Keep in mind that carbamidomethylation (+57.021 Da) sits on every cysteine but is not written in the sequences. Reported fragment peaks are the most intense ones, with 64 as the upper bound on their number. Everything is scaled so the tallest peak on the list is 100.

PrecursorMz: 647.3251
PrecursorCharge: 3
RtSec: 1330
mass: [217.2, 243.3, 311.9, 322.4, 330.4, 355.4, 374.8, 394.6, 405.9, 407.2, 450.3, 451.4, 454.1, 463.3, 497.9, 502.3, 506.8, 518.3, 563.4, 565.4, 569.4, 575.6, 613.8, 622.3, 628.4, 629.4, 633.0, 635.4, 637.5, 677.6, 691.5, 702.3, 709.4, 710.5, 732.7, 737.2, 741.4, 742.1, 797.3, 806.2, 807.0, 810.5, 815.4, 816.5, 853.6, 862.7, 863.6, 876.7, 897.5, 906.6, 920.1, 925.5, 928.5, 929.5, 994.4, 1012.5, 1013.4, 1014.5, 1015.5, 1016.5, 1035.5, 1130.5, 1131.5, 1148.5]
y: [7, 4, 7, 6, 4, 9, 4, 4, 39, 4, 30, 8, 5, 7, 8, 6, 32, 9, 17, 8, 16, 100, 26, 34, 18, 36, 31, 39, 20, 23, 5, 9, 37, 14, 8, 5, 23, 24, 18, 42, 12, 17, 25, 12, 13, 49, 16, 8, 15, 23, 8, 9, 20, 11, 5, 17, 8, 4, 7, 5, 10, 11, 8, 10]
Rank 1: TELEKDIVSDTSGDFRK
P(correct): 95%
Molecular formula: C82H134N22O32; Theoretical neutral mass: 1938.9535 Da; Intensity explained: 38%; Bonds covered: 9 of 16; Source protein: Annexin A2-A (anxa2-a, P27006); Residues: 154-170; Neutral mass: 1938.953 Da
Fragment ions: {"450.3": "y3", "565.4": "y4", "622.3": "y5", "311.9": "y5(2+)", "709.4": "y6", "355.4": "y6(2+)", "810.5": "y7", "405.9": "y7(2+)", "925.5": "y8", "463.3": "y8(2+)", "1012.5": "y9", "506.8": "y9(2+)", "920.1": "y16(2+)", "613.8": "y16(3+)", "928.5": "b8", "1015.5": "b9", "1130.5": "b10", "897.5": "b16(2+)", "691.5": "y6-H2O", "994.4": "y9-H2O", "497.9": "y9-H2O(2+)", "451.4": "y3 13C", "710.5": "y6 13C", "929.5": "b8 13C", "1013.4": "y9 13C", "1016.5": "b9 13C", "1131.5": "b10 13C"}

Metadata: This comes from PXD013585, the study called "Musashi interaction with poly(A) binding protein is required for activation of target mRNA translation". Sample origin: Xenopus laevis. Conditions of this sample: material: oocytes; extract: glutathione pull-down, in-gel tryptic digest. Peptides were generated by digestion with trypsin. MS instrument: LTQ Orbitrap Velos. MS2 resolution: low (0.5 m/z tolerance).